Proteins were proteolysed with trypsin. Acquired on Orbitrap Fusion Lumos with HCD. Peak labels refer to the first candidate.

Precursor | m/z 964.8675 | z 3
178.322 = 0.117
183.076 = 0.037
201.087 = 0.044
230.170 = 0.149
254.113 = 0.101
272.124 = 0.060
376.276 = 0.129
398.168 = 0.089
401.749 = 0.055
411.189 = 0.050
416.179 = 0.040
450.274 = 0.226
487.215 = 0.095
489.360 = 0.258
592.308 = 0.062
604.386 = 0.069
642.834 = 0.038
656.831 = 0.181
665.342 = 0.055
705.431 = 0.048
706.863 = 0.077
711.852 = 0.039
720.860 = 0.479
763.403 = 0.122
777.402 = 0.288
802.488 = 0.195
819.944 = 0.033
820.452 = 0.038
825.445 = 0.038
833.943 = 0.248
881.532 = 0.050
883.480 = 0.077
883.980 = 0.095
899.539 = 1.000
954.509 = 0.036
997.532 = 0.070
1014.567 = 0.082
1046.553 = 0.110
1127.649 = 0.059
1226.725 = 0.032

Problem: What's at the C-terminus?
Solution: Lysine (K).

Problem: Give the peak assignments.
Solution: 376.276 is y1, 489.360 is y2, 604.386 is y3, 705.431 is y4, 802.488 is y5, 401.749 is y5^2+, 899.539 is y6, 450.274 is y6^2+, 1014.567 is y7, 1127.649 is y8, 1226.725 is y9, 201.087 is b2, 272.124 is b3, 416.179 is b5, 487.215 is b6, 1046.553 is b9, 592.308 is b10^2+, 656.831 is b11^2+, 720.860 is b12^2+, 777.402 is b13^2+, 833.943 is b14^2+, 883.480 is b15^2+, 997.532 is b17^2+, 881.532 is y6-H2O, 183.076 is b2-H2O, 254.113 is b3-H2O, 398.168 is b5-H2O, 711.852 is b12-H2O^2+, 411.189 is int(DPPT), 230.170 is cleaved tag, 883.980 is b15^2+ M+1

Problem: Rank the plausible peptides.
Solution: (+42.01)-ASASGAMAK(+229.16)HEQILVLDPPTDLK(+229.16)
Conf.: almost certain, 99%
Could also be: none found